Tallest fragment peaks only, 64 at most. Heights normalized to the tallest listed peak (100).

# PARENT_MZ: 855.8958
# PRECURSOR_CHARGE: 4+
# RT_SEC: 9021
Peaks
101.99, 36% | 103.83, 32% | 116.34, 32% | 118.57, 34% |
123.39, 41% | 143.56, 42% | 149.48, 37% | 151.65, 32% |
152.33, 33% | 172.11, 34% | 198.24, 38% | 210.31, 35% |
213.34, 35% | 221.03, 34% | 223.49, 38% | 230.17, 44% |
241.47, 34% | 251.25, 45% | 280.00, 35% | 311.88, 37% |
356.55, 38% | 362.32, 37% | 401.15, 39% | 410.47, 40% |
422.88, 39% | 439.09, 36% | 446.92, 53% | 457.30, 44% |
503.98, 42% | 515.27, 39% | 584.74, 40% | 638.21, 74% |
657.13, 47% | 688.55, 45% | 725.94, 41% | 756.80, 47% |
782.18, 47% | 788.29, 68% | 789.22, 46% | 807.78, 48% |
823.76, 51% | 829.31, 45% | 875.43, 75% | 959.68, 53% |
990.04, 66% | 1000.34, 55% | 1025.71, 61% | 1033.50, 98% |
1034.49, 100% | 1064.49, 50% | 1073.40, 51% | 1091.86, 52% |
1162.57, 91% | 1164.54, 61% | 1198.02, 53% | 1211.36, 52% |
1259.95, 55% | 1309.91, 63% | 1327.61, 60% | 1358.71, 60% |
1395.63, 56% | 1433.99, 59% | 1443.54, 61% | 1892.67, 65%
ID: [+229.1629]-NLDTSDTGMYQC[+57.0215]FADNPVGTGQSQQTSLR
Match confidence: high
Calculated mass: 3419.5561 Da
Error: -0.6 ppm
Share of listed intensity explained: 17%
Cleavages seen: 7 of 28
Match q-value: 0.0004
Observed mass: 3419.554 Da
Residues whose order the peaks leave open: N1-L2, D3-D6, T7-G8, Q11-N16, P17-V18, G19-R29
What each peak is: 230.17 whole tag, 457.30 b2, 875.43 b6, 1033.50 b8, 1162.57 y11, 1164.54 b9, 1327.61 b10, 1358.71 y13

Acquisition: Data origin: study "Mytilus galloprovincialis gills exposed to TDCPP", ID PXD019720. Biological source: Mytilus galloprovincialis. Conditions of this sample: run type: fraction series; material: gills; mixed conditions: control, solvent control (acetone) and TDCPP 10 µg/L at 7 and 28 days; extract: high pH reversed-phase peptide fraction; fraction: fraction 3. Digestion protease: trypsin. Spectra were acquired on LTQ Orbitrap Elite.